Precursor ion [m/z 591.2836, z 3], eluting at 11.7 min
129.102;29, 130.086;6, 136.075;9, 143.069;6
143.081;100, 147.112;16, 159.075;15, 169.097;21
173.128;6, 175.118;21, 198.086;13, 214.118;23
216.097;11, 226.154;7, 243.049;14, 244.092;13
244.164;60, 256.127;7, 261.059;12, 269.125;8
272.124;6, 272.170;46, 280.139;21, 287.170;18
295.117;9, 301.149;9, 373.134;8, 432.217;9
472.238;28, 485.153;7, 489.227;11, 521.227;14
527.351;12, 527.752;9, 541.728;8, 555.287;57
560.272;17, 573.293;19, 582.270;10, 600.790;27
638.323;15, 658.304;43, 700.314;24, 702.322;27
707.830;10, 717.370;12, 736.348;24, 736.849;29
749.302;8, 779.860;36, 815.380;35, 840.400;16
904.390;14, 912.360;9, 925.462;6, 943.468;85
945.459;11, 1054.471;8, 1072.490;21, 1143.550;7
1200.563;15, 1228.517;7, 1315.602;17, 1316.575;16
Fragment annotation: 147.112: y1, 244.164: y2, 717.370: y6, 943.468: y8, 472.238: y8^2+, 1143.550: y10, 1200.563: y11, 600.790: y11^2+, 1315.602: y12, 658.304: y12^2+, 707.830: y13^2+, 736.348: y14^2+, 779.860: y15^2+, 815.380: y16^2+, 143.081: b2, 214.118: b3, 301.149: b4, 700.314: b9, 129.102: y1-18, 130.086: y1-17, 226.154: y2-18, 925.462: y8-18, 527.752: y9-18^2+, 159.075: internal-AS, 198.086: internal-ASG-18, 216.097: internal-ASG, 244.092: internal-DGA, 272.124: internal-GVD, 373.134: internal-DGAE, 736.849: y14^2+ 13C
Proposed sequence: AAASGVDGAEPESKEEPK
Probability correct: 99%
Modified residues: none; Formula: C73H118N20O31; Theoretical neutral mass: 1770.8272 Da; Error: +1.0 ppm; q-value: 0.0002; From protein: Large ribosomal subunit protein cL37 (PSRP5, Q9LER7); Taxon: Arabidopsis thaliana; Precursor neutral mass: 1770.829 Da; Stretches of unproven order: P11-E12, S13-E16

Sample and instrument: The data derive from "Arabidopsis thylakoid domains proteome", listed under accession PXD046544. Source organism: Arabidopsis thaliana. enzyme=trypsin. The spectra come from Q Exactive, and fragmentation was by HCD.